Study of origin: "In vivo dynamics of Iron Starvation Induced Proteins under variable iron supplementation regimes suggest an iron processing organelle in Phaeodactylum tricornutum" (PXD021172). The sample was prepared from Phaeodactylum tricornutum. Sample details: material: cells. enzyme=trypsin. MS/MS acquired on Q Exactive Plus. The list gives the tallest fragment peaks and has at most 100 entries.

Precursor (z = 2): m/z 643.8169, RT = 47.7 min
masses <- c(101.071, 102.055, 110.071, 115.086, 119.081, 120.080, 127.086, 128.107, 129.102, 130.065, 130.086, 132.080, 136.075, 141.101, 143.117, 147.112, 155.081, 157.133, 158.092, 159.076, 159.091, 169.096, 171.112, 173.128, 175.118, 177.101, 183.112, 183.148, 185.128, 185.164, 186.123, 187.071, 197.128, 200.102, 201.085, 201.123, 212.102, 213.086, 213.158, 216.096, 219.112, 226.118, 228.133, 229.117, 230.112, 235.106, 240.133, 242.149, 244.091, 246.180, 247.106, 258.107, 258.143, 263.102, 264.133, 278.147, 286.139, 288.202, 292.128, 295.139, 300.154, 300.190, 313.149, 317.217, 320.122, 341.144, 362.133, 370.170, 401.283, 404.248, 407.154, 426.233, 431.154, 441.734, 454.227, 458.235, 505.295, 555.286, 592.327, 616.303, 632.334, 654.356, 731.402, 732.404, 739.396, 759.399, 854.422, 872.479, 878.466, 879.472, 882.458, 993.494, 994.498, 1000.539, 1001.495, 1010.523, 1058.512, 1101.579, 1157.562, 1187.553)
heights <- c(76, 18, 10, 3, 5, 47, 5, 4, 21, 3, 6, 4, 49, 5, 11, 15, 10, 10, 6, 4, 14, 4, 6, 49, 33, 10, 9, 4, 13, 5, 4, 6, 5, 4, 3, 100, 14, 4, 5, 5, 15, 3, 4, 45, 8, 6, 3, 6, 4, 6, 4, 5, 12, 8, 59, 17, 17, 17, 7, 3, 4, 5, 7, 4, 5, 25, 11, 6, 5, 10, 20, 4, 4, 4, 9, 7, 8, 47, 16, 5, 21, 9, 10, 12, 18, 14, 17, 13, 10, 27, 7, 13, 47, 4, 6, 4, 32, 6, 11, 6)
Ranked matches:
1. VEGFDFSTSAVK | 0.99
Modifications: none
Bonds covered: 11 of 11
Protein: Uncharacterized protein (PHATRDRAFT_43205, B7FQZ6)
Organism: Phaeodactylum tricornutum
Precursor neutral mass: 1285.619 Da
Residues the ladder does not order: none
Annotated peaks:
* 102.055 = E immonium
* 120.080 = F immonium
* 129.102 = y1-H2O
* 130.086 = y1-NH3
* 147.112 = y1
* 201.123 = a2
* 229.117 = b2
* 246.180 = y2
* 258.143 = a3
* 286.139 = b3
* 300.190 = y3-NH3
* 317.217 = y3
* 320.122 = int(GFD)
* 404.248 = y4
* 505.295 = y5
* 592.327 = y6
* 739.396 = y7
* 854.422 = y8
* 1001.495 = y9
* 1058.512 = y10
* 1187.553 = y11